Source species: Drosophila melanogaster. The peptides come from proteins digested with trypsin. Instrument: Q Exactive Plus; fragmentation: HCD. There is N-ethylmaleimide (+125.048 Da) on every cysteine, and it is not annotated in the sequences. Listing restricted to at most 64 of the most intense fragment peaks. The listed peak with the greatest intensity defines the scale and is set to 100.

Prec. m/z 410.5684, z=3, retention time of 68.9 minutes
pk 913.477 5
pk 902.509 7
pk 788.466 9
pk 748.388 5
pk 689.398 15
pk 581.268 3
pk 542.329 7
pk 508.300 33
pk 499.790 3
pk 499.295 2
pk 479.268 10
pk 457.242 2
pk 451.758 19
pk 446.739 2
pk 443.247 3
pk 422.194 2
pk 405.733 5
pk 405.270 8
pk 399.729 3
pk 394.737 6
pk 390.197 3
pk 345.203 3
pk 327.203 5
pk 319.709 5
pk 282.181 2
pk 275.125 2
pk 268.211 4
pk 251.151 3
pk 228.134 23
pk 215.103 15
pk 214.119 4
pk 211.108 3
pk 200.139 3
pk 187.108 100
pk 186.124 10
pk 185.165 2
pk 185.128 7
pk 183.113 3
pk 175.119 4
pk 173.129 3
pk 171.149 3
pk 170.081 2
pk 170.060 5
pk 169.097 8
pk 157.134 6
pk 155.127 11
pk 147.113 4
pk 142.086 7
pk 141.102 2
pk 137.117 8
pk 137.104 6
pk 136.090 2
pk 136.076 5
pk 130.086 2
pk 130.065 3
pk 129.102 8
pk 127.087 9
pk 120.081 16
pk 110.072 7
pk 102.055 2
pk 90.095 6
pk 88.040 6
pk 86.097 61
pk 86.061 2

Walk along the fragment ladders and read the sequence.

Neutral precursor mass: 1228.683 Da, from m/z 410.5684 at charge 3+.

y series from the C-terminal end, starting value H2O + H+ (19.018):
y1 155.127: +136.109 = K(+8.01)
y2 268.211: +113.084 = L/I
y3 405.270: +137.059 = H
y4 542.329: +137.059 = H
y5 689.398: +147.069 = F
y6 788.466: +99.068 = V
y7 902.509: +114.043 = N
What remains between the final y ion and the whole peptide (MH+)? 327.18 = an unresolved gap

These singly charged ions give only part of the sequence: [gap 327.18]NVFHHLK(+8.01). L stands for leucine or isoleucine, which have the same mass.

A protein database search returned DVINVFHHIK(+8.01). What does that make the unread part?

Gap 327.18 -> DVI (327.179)
Total: 1228.681 Da calculated, 1228.683 Da from the precursor.

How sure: confident, 99%
Fragment ions: a2 = 187.108; immonium L/I = 86.097; y8^2 = 508.300; int(IN) = 228.134; y7^2 = 451.758; immonium F = 120.081; y5 = 689.398; b2 = 215.103; y1 = 155.127; int(NV-CO) = 186.124; y6 = 788.466; y1-H2O = 137.117; y3 = 405.270; y4 = 542.329; y7 = 902.509; immonium H = 110.072; a1 = 88.040; y6^2 = 394.737; int(VIN) = 327.203; y2 = 268.211; int(NV) = 214.119; y8-NH3^2 = 499.790; y5^2 = 345.203; y7-NH3^2 = 443.247; int(HI) = 251.151; int(IN-CO) = 200.139; int(HH) = 275.125; int(FHH) = 422.194